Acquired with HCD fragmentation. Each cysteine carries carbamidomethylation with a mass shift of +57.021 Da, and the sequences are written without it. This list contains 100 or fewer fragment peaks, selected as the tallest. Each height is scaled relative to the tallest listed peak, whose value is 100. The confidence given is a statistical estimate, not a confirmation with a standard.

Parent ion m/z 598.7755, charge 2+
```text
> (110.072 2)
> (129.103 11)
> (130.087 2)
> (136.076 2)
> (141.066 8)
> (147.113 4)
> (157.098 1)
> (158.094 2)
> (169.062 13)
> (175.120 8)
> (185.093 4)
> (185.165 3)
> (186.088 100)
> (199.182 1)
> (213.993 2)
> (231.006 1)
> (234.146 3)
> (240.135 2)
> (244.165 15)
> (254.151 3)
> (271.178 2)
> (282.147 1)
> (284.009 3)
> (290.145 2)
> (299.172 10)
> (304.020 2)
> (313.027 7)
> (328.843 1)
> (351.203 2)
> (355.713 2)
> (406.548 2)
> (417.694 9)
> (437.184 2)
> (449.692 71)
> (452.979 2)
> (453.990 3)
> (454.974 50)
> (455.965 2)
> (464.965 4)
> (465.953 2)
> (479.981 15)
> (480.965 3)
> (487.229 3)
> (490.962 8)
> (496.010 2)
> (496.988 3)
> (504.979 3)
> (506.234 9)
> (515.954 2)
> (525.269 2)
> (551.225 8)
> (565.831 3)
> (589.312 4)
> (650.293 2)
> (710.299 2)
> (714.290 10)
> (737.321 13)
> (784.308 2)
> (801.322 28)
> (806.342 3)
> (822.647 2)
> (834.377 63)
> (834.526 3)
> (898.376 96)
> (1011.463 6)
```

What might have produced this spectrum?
{"ANLPSYNM(+15.99)DR": "very strong"}

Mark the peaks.
imm Y	136.076
internal-PS-CO	157.098
a2	158.094
b2-NH3	169.062
y1	175.120
internal-PS	185.093
b2	186.088
a3	271.178
b3-NH3	282.147
y2	290.145
b3	299.172
y7-CH4SO++	417.694
y3	437.184
y7++	449.692
y4-CH4SO	487.229
y8++	506.234
y4	551.225
y5-CH4SO	650.293
y5	714.290
y6-CH4SO	737.321
y6	801.322
y7-CH4SO	834.377
y7	898.376
y8	1011.463

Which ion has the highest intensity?
m/z 186.088, ion b2, the first 2 residues (AN), charge 1+.

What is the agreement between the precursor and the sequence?
The m/z calculates to 598.7719, so the error is +6.1 ppm.

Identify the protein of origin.
Ubiquitin-associated domain-containing protein 1 (UBAC1, Q9BSL1), residues 129 to 138.